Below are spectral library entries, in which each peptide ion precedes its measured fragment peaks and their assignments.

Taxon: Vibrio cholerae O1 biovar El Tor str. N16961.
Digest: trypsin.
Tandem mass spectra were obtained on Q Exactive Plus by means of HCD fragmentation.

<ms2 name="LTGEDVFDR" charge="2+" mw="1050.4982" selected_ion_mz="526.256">
<mz_array>117.065 120.080 125.107 127.050 129.102 130.086 142.122 145.060 147.112 152.106 156.076 157.096 159.076 169.133 175.118 184.071 185.091 187.070 187.143 196.071 197.127 214.081 215.138 243.108 254.149 260.196 271.103 290.144 302.097 361.243 382.201 403.145 411.158 420.186 425.717 437.213 448.214 454.229 508.178 508.311 517.250 536.280 544.199 545.218 623.337 651.307 673.253 676.322 691.263 692.283 724.384 763.397 774.300 775.316 780.349 781.409 793.330 837.370 850.430 868.438 907.449 920.408 938.417 948.401</mz_array>
<intensity_array>0.05 0.10 0.06 0.05 0.21 0.19 0.20 0.05 0.32 0.09 0.10 0.05 0.08 0.06 0.23 0.11 0.04 0.03 0.35 0.04 0.04 0.04 0.16 0.03 0.05 0.16 0.04 0.04 0.04 0.11 0.03 0.03 0.03 0.04 0.03 0.15 0.03 0.05 0.04 0.14 0.04 0.26 0.05 0.10 0.12 0.26 0.03 0.04 0.04 0.05 0.09 0.05 0.06 0.07 0.11 0.16 0.03 1.00 0.06 0.11 0.07 0.03 0.45 0.07</intensity_array>
<ann>"" "imm F" "" "" "" "" "" "" "" "" "" "" "int(TG)" "" "y1+" "" "" "int(GE)" "a2+" "" "b2-H2O+" "" "b2+" "" "b3-H2O+" "" "" "y2+" "int(GED)" "" "" "int(TGED)" "" "y3-NH3+" "" "y3+" "" "" "" "" "parent-H2O++" "y4+" "" "" "" "y5+" "" "" "" "" "" "" "" "" "y6+" "" "" "y7+" "" "" "" "y8-H2O+" "y8+" ""</ann>
</ms2>
Confidence: 0.99

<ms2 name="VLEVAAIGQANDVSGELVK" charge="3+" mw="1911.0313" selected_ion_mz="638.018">
<mz_array>101.071 110.071 120.080 129.065 129.102 130.085 133.085 136.075 143.117 147.112 157.133 171.111 173.127 175.119 185.128 185.164 186.086 201.122 213.159 218.149 221.127 228.132 230.076 240.132 242.148 243.132 246.179 249.158 257.123 272.158 277.152 282.142 300.153 342.199 353.180 359.264 371.190 387.183 413.238 441.261 445.274 470.256 484.274 512.301 545.328 558.354 583.344 632.358 696.424 721.419 731.425 759.430 814.415 846.445 888.471 889.475 899.500 927.503 943.452 960.499 1014.491 1031.530 1199.577 1216.607</mz_array>
<intensity_array>0.10 0.16 0.42 0.10 0.43 0.10 0.20 0.52 0.08 0.30 0.16 0.08 0.19 0.10 0.18 0.67 0.38 0.35 0.51 0.07 0.16 0.16 0.07 0.07 0.20 0.07 0.09 0.27 0.09 0.19 0.07 0.09 0.07 0.34 0.07 0.09 0.08 0.07 0.19 0.07 0.30 0.07 0.25 0.09 0.29 0.22 0.41 1.00 0.20 0.41 0.50 0.17 0.67 0.25 0.17 0.27 0.09 0.37 0.08 0.50 0.07 0.43 0.07 0.21</intensity_array>
<ann>"imm Q" "" "" "" "y1-H2O+" "y1-NH3+" "" "" "int(VA-CO)" "y1+" "int(AI-CO)" "int(VA)" "" "" "int(AI)" "a2+" "int(GQ)" "" "b2+" "" "" "" "int(ND)" "" "int(VAA)" "int(LE)" "y2+" "" "int(GQA)" "" "" "int(EVA-H2O)" "int(EVA)" "b3+" "" "y3+" "int(EVAA)" "int(SGEL)" "int(LEVA)" "b4+" "" "" "" "b5+" "y5+" "" "b6+" "y6+" "b7+" "" "y7+" "" "" "y8+" "" "" "" "" "y9-NH3+" "y9+" "y10-NH3+" "y10+" "y12-NH3+" "y12+"</ann>
</ms2>
Confidence: 0.99